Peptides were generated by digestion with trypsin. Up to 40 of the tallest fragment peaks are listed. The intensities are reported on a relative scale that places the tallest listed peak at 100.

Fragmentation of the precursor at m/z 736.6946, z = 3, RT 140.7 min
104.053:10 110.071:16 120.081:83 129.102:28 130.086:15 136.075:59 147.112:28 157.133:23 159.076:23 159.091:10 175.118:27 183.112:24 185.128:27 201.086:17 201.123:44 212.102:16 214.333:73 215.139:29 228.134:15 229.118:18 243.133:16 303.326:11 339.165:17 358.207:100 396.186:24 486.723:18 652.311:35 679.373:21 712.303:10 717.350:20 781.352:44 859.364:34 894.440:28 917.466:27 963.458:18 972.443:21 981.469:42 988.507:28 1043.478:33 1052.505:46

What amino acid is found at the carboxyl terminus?
K, lysine.

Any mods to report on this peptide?
Yes, namely oxidation on M17.

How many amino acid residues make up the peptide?
20 residues long.

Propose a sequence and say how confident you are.
EVQGMNAELALASLEFM[Oxidation]PNK 0.99

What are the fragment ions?
mz,ion
358.207,y3
120.081,immonium F
1052.505,y9
781.352,y6
201.123,a2
981.469,y8
652.311,y5
859.364,b8
1043.478,b10
215.139,int(EL-CO)
129.102,y1-H2O
147.112,y1
894.440,y7
988.507,y9-CH4SO
185.128,int(LA)
917.466,y8-CH4SO
396.186,b4-H2O
159.076,int(AS)
157.133,int(LA-CO)
972.443,b9
717.350,y6-CH4SO
229.118,b2
963.458,y8-H2O
339.165,b3-H2O
201.086,int(AE)
212.102,int(PN)
243.133,int(EL)
228.134,int(VQ)
130.086,y1-NH3
712.303,b7-H2O
104.053,immonium M

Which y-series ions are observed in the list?
y1, y3, y5, y6, y7, y8 and y9.

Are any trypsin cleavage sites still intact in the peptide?
The peptide contains none.

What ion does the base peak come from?
m/z 358.207 is labelled y3, which refers to the last 3 residues (PNK), charge 1+.